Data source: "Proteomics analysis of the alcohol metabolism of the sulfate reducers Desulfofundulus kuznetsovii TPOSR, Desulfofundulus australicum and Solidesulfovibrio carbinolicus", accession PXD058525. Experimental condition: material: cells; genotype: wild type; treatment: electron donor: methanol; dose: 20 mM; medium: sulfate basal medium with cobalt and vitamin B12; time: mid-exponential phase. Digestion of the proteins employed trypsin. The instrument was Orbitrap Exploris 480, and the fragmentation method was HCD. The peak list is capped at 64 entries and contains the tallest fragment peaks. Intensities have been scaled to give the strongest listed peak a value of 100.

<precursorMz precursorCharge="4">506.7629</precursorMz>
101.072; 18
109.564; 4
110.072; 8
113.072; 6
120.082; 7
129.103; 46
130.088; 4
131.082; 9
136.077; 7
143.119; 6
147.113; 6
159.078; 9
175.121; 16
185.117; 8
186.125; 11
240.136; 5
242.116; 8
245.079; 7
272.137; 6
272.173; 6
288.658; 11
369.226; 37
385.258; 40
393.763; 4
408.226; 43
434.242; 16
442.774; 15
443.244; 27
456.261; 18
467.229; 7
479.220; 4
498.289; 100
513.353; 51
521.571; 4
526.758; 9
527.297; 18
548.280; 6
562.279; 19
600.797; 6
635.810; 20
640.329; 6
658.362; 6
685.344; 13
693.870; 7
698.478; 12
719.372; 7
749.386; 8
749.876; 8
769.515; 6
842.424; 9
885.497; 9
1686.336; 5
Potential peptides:
1. ASTAEKPETHAFVQASPPR, secure
PTMs: none; Matched intensity: 28%; Backbone bonds with an ion: 9 of 18; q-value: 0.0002; From protein: DUF3696 domain-containing protein (C3Y92_05975, A0A4P6HI39); Residues: 350-368; Measured neutral mass: 2023.022 Da
Fragment matches: 175.12 y(1), 272.17 y(2), 369.23 y(3), 185.12 y(3)(2+), 456.26 y(4), 527.30 y(5), 159.08 b(2), 526.76 b(10)(2+), 562.28 b(11)(2+), 635.81 b(12)(2+), 242.12 b(3)-H2O, 131.08 a(2), 101.07 immonium Q, 110.07 immonium H, 120.08 immonium F